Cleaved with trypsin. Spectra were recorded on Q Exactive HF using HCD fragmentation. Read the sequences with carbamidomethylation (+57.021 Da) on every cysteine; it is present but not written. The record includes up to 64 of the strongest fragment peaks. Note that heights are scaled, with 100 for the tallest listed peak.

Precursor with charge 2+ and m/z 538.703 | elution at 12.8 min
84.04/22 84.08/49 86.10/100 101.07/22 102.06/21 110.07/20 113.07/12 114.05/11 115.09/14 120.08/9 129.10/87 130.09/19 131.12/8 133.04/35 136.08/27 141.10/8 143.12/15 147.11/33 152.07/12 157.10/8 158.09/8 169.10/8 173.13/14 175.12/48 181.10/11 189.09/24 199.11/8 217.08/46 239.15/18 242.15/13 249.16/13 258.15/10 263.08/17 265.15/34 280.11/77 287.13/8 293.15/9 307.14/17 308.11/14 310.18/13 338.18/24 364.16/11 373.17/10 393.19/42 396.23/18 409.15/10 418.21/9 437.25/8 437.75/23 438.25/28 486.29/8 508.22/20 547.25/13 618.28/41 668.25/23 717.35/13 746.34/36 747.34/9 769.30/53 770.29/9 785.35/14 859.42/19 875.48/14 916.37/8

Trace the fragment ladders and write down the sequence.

Since the precursor at m/z 538.703 has charge 2+, its neutral mass is 1075.391 Da.

Stepping through the y ions from the C-terminus, beginning from water plus a proton (19.018):
y1 147.11: +128.09 = K
y2 307.14: +160.03 = C(+57.02)
y4 508.22: +201.08 = a gap (could be N + S, in either order)
y5 668.25: +160.03 = C(+57.02)
y6 769.30: +101.05 = T
y7 916.37: +147.07 = F
End of the y ladder to MH+: 160.03 = C(+57.02)

For the b series, read from the N-terminus and start from a proton (1.007):
b2 308.11: +307.10 = a gap (could be C(+57.02) + F, in either order)
b3 409.15: +101.04 = T

Putting the steps together: CFTC[gap 201.08]CK. This is not a full sequence.

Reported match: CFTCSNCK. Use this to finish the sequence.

201.08: SN, 201.075 by calculation
The peptide's calculated mass is 1075.389 Da.

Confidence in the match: 0.99
Ions assigned:
mz,ion
84.08,imm(K-NH3)
120.08,imm(F)
129.10,y_1-H2O
130.09,y_1-NH3
133.04,a_1
147.11,y_1
280.11,a_2
307.14,y_2
308.11,b_2
409.15,b_3
508.22,y_4
668.25,y_5
769.30,y_6
916.37,y_7